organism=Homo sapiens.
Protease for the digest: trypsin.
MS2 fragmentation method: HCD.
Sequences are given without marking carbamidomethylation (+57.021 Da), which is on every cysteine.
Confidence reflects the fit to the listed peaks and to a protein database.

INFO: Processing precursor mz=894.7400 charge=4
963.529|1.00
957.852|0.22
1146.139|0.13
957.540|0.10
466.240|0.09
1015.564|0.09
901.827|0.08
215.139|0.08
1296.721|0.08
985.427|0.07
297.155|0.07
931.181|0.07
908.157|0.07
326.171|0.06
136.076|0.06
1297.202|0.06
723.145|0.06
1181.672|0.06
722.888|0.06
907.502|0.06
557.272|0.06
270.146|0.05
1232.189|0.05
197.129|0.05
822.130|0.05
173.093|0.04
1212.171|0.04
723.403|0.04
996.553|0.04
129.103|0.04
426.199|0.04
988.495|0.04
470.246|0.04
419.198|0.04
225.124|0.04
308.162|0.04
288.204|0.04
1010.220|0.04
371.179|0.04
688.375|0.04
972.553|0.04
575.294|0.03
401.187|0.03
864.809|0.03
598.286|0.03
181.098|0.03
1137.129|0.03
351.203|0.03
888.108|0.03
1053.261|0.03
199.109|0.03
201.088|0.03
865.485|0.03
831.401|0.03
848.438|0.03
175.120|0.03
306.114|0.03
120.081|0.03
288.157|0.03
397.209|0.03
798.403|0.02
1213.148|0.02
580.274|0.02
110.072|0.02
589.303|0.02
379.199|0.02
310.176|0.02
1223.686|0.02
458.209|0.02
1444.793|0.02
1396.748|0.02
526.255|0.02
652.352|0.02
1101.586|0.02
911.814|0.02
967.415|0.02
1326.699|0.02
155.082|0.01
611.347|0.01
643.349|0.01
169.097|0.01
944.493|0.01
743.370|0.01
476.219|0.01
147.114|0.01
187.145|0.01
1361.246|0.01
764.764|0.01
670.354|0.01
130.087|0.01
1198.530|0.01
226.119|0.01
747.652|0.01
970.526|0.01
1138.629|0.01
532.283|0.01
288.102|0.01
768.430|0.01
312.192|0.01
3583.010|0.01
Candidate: LSSMLGVPAQETAPAKLIVYLQRFRPQDYQR, probability 0.90
Formula: C161H259N45O45S; Monoisotopic mass: 3574.9082 Da; Source protein: Thiamine-triphosphatase (THTPA, Q9BU02); Position in protein: 178-208; Protein's organism: Homo sapiens; Observed mass: 3574.931 Da
Fragment annotation: 120.081 (imm F); 136.076 (imm Y); 155.082 (int TA-18); 169.097 (int PA); 173.093 (int TA); 175.120 (y1); 197.129 (int VP); 226.119 (int PQ); 270.146 (b3-18); 288.102 (int SSM-18); 288.157 (b3); 297.155 (int PAQ); 306.114 (int SSM); 401.187 (b4-18); 419.198 (b4); 426.199 (int PAQE); 466.240 (y3); 532.283 (b5); 589.303 (b6); 598.286 (int PAQETA); 670.354 (b7-18); 688.375 (b7); 864.809 (y21^3); 907.502 (y22^3); 931.181 (y23^3); 963.529 (y24^3); 996.553 (y25^3); 1015.564 (y26^3); 1053.261 (y27^3); 1137.129 (y18-18^2); 1146.139 (y18^2); 1181.672 (y19^2); 1223.686 (y20-17^2); 1232.189 (y20^2); 1296.721 (y21^2); 1444.793 (y24^2)